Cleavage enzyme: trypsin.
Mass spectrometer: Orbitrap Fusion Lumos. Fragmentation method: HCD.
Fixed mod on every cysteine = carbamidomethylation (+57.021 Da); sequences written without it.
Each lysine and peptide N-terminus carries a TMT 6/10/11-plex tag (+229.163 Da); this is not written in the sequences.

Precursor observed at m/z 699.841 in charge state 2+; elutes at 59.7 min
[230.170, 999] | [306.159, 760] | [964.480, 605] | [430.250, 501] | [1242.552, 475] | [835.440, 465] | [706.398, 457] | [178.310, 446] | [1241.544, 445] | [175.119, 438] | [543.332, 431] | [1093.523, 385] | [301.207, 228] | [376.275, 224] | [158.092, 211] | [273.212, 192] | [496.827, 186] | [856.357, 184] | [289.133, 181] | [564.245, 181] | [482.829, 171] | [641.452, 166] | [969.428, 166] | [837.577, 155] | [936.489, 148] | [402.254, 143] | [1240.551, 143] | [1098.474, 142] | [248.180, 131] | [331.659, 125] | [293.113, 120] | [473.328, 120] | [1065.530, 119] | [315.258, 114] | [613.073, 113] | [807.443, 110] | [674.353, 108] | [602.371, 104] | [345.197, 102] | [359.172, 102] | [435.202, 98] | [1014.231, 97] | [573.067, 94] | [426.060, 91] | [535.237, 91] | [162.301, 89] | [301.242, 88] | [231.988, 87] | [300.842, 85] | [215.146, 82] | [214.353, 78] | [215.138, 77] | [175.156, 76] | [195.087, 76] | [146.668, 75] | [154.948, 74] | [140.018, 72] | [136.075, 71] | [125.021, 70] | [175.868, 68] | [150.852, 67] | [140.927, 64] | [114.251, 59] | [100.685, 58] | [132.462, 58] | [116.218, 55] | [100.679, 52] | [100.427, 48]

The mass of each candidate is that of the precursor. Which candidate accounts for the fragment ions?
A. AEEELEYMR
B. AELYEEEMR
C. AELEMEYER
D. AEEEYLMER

Pick B, AELYEEEMR.

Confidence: 99%
Assignments:
175.12: y1
306.16: y2
435.20: y3
564.25: y4
856.36: y6
969.43: y7
1098.47: y8
301.21: b1
430.25: b2
543.33: b3
706.40: b4
835.44: b5
964.48: b6
1093.52: b7
158.09: y1-NH3
289.13: y2-NH3
273.21: a1
402.25: a2
807.44: a5
936.49: a6
1065.53: a7
293.11: internal YE
535.24: internal ELYE
136.08: Imm-Y
230.17: cleaved tag